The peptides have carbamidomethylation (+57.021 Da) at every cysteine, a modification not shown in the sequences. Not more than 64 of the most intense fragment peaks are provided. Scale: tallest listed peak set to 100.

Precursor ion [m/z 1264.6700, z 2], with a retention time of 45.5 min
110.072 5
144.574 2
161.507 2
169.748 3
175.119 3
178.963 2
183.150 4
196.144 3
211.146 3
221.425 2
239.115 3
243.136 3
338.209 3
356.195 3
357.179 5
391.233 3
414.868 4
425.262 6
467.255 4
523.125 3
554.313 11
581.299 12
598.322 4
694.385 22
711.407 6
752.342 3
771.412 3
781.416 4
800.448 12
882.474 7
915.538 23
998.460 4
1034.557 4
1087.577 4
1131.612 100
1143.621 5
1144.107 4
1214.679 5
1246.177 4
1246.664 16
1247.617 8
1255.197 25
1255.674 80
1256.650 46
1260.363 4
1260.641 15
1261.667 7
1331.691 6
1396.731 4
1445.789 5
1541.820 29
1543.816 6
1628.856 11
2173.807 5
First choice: QILENLSTSPLAEPPHFVEHIR selected as M+1
Assignment confidence: 90%
Next best: none
Modifications: none
Calculated mass: 2526.3231 Da
From protein: Protein N-terminal asparagine amidohydrolase (NTAN1, Q96AB6)
Protein positions: 248-269
Species: Homo sapiens
Observed mass: 2527.325 Da (M+1 peak)
Stretches of unproven order: Q1-N5, S7-T8, P10-L11, P15-H16, F17-V18, H20-I21
Peaks accounted for: y1 = 175.12; y3 = 425.26; y4 = 554.31; y6 = 800.45; y8 = 1034.56; y9 = 1131.61; y10 = 1260.64; y11 = 1331.69; y13 = 1541.82; y13^2 = 771.41; y14 = 1628.86; b5 = 598.32; b6 = 711.41; b13 = 1396.73; b3-NH3 = 338.21; b4-NH3 = 467.26; b5-NH3 = 581.30; b6-NH3 = 694.39; b7-NH3 = 781.42; precursor-NH3^2 = 1255.67; internal PL-CO = 183.15; internal PL = 211.15; internal LE = 243.14; internal LEN = 357.18; imm. H = 110.07

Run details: The sample under study is from Homo sapiens. The peptides result from digestion with trypsin. How were the ions fragmented? By HCD.